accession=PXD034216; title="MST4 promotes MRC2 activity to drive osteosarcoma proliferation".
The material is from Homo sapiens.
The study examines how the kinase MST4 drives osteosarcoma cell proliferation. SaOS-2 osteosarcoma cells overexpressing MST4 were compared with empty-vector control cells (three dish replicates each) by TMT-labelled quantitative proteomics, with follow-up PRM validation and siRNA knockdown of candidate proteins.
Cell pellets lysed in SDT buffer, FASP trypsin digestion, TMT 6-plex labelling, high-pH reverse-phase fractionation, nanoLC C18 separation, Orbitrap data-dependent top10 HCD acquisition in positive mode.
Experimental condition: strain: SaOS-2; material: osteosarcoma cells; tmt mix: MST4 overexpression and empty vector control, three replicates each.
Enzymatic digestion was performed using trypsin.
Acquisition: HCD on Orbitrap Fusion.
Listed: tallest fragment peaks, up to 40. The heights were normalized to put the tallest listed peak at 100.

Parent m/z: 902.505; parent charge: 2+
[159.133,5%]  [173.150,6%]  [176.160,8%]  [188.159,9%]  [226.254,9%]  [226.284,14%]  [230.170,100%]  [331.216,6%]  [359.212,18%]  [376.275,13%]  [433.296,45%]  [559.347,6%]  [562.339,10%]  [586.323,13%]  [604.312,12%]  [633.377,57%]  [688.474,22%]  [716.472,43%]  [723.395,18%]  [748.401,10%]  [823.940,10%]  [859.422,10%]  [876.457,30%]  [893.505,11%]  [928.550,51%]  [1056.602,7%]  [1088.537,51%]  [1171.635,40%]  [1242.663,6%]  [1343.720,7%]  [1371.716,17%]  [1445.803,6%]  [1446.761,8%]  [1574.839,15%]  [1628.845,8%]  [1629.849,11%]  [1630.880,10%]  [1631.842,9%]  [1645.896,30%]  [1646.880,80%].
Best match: [TMT6plex]-EK[TMT6plex]PDQDAEGK[TMT6plex]
Chance of being right: 99%
Modifications: a TMT 6/10/11-plex tag on the N-terminus, a TMT 6/10/11-plex tag on K2 and a TMT 6/10/11-plex tag on K10 | Elemental formula: C69[13C]12H133N16[15N]3O26 | Bonds covered: 8 of 9 | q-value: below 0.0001 | Taxon: Homo sapiens | Neutral mass: 1802.995 Da | Residues whose order the peaks leave open: P3-D4
Assigned peaks:
[159.133,5%][none]  [173.150,6%][none]  [176.160,8%][none]  [188.159,9%][none]  [226.254,9%][none]  [226.284,14%][none]  [230.170,100%][whole tag]  [331.216,6%][a1]  [359.212,18%][b1]  [376.275,13%][y1]  [433.296,45%][y2]  [559.347,6%][none]  [562.339,10%][y3]  [586.323,13%][b6(2+)]  [604.312,12%][none]  [633.377,57%][y4]  [688.474,22%][a2]  [716.472,43%][b2]  [723.395,18%][y9(2+)]  [748.401,10%][y5]  [823.940,10%][none]  [859.422,10%][none]  [876.457,30%][y6]  [893.505,11%][precursor-18(2+)]  [928.550,51%][b4]  [1056.602,7%][b5]  [1088.537,51%][y8]  [1171.635,40%][b6]  [1242.663,6%][b7]  [1343.720,7%][a8]  [1371.716,17%][b8]  [1445.803,6%][y9]  [1446.761,8%][none]  [1574.839,15%][none]  [1628.845,8%][none]  [1629.849,11%][none]  [1630.880,10%][none]  [1631.842,9%][none]  [1645.896,30%][none]  [1646.880,80%][none].